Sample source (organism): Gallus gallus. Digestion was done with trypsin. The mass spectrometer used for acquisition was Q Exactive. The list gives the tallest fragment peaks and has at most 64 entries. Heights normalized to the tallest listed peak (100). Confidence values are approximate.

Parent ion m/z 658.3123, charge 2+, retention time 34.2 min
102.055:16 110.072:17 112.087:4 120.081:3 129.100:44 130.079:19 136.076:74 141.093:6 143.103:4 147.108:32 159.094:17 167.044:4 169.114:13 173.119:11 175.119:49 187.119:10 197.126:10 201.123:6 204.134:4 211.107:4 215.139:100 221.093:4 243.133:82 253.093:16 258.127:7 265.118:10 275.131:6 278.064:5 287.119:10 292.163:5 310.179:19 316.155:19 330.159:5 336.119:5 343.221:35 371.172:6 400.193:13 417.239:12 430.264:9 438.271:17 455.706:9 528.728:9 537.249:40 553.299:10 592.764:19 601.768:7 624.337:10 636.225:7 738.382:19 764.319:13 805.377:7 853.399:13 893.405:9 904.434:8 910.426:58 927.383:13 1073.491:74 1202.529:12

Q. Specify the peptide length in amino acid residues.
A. Residues: 11.

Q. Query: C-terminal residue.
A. K, that is, lysine.

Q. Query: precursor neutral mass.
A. From (m/z − 1.00728) × 2 we get 1314.610 Da.

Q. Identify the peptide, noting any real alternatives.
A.
1. LEYGDNADKYK, very strong

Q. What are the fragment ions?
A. 102.055 = Imm-E | 136.076 = Imm-Y | 215.139 = a2 | 221.093 = internal YG | 243.133 = b2 | 310.179 = y2 | 336.119 = internal YGD | 438.271 = y3 | 528.728 = y9-NH3++ | 537.249 = y9++ | 553.299 = y4 | 592.764 = y10-H2O++ | 601.768 = y10++ | 624.337 = y5 | 738.382 = y6 | 853.399 = y7 | 893.405 = y8-NH3 | 910.426 = y8 | 1073.491 = y9 | 1202.529 = y10

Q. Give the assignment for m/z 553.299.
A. Identity of m/z 553.299: y4 - the last 4 residues (DKYK), charge 1+.

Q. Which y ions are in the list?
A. y2, y3, y4, y5, y6, y7, y8, y9 and y10.

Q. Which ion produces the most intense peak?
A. That's a2 at m/z 215.139, in other words the first 2 residues (LE), charge 1+, minus CO.